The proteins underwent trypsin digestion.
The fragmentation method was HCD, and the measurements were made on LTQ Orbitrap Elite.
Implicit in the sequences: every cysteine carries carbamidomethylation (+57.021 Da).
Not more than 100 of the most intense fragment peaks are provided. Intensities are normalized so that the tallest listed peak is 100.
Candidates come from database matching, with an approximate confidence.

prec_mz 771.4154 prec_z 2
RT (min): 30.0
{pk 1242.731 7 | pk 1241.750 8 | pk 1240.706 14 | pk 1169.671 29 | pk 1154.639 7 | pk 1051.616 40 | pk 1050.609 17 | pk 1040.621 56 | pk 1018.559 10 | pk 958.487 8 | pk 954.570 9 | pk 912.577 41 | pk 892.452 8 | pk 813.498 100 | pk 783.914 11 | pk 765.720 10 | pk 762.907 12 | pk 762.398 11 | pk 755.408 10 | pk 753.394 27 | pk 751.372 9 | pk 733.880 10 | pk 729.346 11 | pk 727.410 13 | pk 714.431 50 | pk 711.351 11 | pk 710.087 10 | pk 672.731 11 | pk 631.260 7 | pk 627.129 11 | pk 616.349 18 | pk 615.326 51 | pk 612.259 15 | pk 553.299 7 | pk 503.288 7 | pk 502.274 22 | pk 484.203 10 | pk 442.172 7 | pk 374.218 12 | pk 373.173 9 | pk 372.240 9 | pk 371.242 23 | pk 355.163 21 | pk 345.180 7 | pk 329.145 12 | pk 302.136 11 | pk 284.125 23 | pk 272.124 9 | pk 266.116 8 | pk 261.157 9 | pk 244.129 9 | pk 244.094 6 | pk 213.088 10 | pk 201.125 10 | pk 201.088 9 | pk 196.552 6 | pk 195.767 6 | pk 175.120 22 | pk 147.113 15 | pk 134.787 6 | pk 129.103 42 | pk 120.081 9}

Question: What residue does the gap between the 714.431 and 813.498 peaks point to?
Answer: Observed 99.067, residue mass 99.068, matched to valine (V).

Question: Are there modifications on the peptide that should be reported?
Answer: No, there is none to report.

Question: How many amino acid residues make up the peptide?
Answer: The peptide has 14 residues.

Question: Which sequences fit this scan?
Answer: ETAAEQVVVLQAQR [0.99]

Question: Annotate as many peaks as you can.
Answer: [(813.498, "y7"), (1040.621, "y9"), (714.431, "y6"), (912.577, "y8"), (1169.671, "y10"), (284.125, "b3-H2O"), (175.120, "y1"), (502.274, "y4"), (355.163, "b4-H2O"), (612.259, "b6-H2O"), (1240.706, "y11"), (329.145, "int(AEQ)"), (762.907, "prec-NH3(2+)"), (374.218, "y3"), (729.346, "b7"), (302.136, "b3"), (484.203, "b5-H2O"), (213.088, "b2-H2O"), (244.129, "int(TAA)"), (373.173, "b4"), (272.124, "int(AAE)"), (201.088, "int(AE)"), (345.180, "a4")]